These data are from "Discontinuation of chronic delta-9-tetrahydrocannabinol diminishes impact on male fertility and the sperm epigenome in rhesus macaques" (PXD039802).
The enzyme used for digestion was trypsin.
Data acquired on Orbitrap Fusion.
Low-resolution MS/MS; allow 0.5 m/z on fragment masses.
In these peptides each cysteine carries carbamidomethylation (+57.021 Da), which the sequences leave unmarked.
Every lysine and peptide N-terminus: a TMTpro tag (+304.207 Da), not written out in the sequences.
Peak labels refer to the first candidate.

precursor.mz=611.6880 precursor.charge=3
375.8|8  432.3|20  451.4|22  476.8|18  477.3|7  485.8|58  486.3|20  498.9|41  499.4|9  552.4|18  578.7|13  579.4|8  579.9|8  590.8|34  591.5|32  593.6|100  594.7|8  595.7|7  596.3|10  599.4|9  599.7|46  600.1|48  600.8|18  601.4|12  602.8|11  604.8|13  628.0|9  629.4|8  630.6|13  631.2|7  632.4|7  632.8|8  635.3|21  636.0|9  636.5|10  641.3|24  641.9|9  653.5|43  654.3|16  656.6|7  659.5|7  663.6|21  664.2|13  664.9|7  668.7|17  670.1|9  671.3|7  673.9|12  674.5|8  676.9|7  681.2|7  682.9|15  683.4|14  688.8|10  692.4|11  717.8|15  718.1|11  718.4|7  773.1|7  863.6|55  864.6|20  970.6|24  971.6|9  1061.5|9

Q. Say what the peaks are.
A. 451.4 (y1), 552.4 (y2), 653.5 (y3), 970.6 (y6), 485.8 (y6^2), 375.8 (b4^2), 863.6 (b5), 432.3 (b5^2), 641.3 (b9^2), 674.5 (y10-H2O^2), 590.8 (b8^2 or y8^2), 654.3 (y3 iso1), 864.6 (b5 iso1), 971.6 (y6 iso1)

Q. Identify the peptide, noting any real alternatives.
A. YGQPLPGYTTK, probability 98%

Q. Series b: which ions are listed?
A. b4, b5 and b9.

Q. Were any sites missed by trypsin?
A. The peptide contains none.

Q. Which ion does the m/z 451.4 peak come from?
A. Peak at m/z 451.4, assigned y1: the last residue (K), charge 1+.

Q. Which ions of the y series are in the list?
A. y1, y2, y3 and y6.